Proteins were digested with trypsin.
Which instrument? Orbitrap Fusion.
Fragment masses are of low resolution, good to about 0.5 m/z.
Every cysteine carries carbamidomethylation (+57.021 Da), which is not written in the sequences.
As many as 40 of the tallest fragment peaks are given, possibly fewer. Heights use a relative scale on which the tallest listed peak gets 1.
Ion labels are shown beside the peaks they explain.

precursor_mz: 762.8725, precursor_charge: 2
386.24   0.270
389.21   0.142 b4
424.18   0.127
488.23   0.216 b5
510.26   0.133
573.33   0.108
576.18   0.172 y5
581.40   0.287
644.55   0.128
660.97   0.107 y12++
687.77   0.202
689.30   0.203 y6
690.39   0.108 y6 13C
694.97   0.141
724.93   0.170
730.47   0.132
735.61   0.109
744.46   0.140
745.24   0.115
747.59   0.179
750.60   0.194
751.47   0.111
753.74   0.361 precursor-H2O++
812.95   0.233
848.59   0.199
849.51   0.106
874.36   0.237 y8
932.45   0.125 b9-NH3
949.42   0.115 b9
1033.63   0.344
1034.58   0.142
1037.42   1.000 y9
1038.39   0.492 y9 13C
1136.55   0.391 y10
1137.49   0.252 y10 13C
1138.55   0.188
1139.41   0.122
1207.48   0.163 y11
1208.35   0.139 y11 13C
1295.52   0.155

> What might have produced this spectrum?
GM(+15.99)LAVYNALDEQGK
Probability: 0.99

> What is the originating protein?
Ketol-acid reductoisomerase, chloroplastic (KP509_24G016100, A0A8T2RVR6), residues 373 to 386 (not unique: other genes encoding it, 1).

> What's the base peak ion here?
The peak at m/z 1037.42 is y9: the last 9 residues (YNALDEQGK), charge 1+.